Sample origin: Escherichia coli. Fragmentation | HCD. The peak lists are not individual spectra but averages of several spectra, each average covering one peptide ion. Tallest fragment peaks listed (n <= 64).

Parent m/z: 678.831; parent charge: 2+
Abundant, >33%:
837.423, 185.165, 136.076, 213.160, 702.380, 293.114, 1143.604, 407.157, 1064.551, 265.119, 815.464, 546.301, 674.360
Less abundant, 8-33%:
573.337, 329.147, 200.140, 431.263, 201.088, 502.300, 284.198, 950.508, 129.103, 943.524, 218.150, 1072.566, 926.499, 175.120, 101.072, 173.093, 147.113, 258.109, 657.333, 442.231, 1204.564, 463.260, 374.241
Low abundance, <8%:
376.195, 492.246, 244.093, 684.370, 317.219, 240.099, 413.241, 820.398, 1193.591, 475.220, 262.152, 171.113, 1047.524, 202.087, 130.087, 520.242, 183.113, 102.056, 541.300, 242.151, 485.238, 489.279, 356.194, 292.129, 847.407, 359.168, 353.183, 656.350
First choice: YENIYQGLNSR (99%)
Formula: C59H89N17O20
Calculated monoisotopic mass: 1355.6470 Da
Bond coverage: 10 of 10
Order taken from the database: none
Peak labels: {"101.072": "Q immonium", "102.056": "E immonium", "136.076": "Y immonium", "171.113": "internal-GL", "175.120": "y1", "202.087": "internal-NS", "244.093": "internal-EN", "262.152": "y2", "265.119": "a2", "292.129": "internal-YQ", "293.114": "b2", "359.168": "y3-NH3", "376.195": "y3", "407.157": "b3", "489.279": "y4", "492.246": "a4", "520.242": "b4", "546.301": "y5", "656.350": "y6-H2O", "657.333": "y6-NH3", "674.360": "y6", "820.398": "y7-NH3", "837.423": "y7", "950.508": "y8", "1047.524": "y9-NH3", "1064.551": "y9", "1193.591": "y10"}